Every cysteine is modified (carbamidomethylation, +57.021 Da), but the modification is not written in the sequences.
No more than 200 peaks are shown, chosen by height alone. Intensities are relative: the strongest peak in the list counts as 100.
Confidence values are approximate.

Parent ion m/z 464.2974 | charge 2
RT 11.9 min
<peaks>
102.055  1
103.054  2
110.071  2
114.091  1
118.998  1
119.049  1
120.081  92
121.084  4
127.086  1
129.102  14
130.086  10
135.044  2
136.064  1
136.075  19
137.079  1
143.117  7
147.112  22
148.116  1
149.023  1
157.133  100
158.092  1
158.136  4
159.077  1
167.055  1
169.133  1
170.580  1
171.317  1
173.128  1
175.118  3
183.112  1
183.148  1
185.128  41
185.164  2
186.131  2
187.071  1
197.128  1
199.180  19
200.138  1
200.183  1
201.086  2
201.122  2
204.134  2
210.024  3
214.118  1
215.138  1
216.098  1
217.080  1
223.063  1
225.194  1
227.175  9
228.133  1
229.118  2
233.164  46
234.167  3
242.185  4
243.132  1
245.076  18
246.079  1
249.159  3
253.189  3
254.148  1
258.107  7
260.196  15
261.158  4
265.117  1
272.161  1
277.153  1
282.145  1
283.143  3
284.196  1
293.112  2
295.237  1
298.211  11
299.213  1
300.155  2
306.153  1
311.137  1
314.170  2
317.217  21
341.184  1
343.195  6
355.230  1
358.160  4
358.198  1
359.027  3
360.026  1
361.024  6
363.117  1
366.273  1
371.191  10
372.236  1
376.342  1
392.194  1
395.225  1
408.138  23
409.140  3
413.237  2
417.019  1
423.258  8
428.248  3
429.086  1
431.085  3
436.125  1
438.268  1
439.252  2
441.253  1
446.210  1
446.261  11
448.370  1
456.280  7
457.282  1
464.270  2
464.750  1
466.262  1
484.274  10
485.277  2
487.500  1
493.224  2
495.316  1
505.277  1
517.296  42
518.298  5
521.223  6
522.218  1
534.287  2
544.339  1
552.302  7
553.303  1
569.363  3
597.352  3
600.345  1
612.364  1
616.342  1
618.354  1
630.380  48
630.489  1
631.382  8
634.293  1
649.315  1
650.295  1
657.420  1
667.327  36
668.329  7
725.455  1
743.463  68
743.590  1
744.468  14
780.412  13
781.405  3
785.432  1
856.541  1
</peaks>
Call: AIILAEGIK
Certainty: 0.99
Modifications: none
Elemental formula: C43H78N10O12
Calculated mass: 926.5801 Da
Protein match: Glycine dehydrogenase (decarboxylating), mitochondrial (gcvP, Q54KM7)
Residues: 398-406
Protein's organism: Dictyostelium discoideum
Observed mass: 926.580 Da
Ions assigned: 147.112: y1+ +K; 260.196: y2+ +I; 317.217: y3+ +G; 446.261: y4+ +E; 517.296: y5+ +A; 630.380: y6+ +L; 743.463: y7+ +I; 372.236: y7++; 856.541: y8+ +I; 185.128: b2+ +AI; 298.211: b3+ +I; 129.102: y1-H2O+; 130.086: y1-NH3+; 242.185: y2-H2O+; 428.248: y4-H2O+; 612.364: y6-H2O+; 725.455: y7-H2O+; 157.133: a2+; 159.077: internal EG-CO; 187.071: internal EG; 199.180: internal II-CO; 201.086: internal AE; 227.175: internal II; 258.107: internal AEG; 282.145: internal EGI-H2O; 300.155: internal EGI; 314.170: internal LAE; 371.191: internal LAEG; 102.055: E immonium; 148.116: y1+ isotope; 158.136: a2+ isotope; 186.131: b2+ isotope; 200.183: internal II-CO isotope; 299.213: b3+ isotope; 518.298: y5+ isotope; 631.382: y6+ isotope; 744.468: y7+ isotope

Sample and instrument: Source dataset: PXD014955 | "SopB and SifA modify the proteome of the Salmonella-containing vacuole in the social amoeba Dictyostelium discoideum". The study covers Dictyostelium discoideum and Salmonella enterica subsp. enterica serovar Typhimurium str. 14028S. The sample was digested using trypsin. The measurements used Q Exactive as the mass spectrometer and HCD for fragmentation.